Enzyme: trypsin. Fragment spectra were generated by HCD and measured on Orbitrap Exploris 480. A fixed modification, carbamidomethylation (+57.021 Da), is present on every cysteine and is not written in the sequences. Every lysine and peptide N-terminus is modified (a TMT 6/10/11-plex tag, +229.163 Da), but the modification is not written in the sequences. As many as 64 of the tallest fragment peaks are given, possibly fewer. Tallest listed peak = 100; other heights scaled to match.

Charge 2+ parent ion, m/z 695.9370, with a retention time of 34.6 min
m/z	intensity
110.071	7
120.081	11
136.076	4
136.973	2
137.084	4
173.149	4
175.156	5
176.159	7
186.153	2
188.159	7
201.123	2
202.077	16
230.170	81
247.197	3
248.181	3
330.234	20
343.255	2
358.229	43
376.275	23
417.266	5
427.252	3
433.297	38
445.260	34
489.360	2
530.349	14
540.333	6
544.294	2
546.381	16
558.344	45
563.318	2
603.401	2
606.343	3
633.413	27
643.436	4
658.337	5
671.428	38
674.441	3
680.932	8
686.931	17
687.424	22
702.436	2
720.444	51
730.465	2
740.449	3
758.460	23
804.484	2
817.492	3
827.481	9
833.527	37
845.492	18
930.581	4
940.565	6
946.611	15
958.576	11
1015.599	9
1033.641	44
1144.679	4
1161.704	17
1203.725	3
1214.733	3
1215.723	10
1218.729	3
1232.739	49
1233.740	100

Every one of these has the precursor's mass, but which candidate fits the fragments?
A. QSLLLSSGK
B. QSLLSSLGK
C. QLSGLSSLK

Candidate B. Match counts for b and y ions: 13 for A, 17 for B and 8 for C.

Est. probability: 0.99
Assignments:
int. SL	201.123
cleaved tag	230.170
a1	330.234
b1	358.229
y1	376.275
y6²⁺	417.266
b2-H2O	427.252
y2	433.297
b2	445.260
a3	530.349
b3-H2O	540.333
y3	546.381
b3	558.344
y4	633.413
a4	643.436
b4	671.428
parent-H2O²⁺	686.931
parent-NH3²⁺	687.424
y5-H2O	702.436
y5	720.444
a5	730.465
b5-H2O	740.449
b5	758.460
a6	817.492
b6-H2O	827.481
y6	833.527
b6	845.492
a7	930.581
b7-H2O	940.565
y7	946.611
b7	958.576
b8	1015.599
y8	1033.641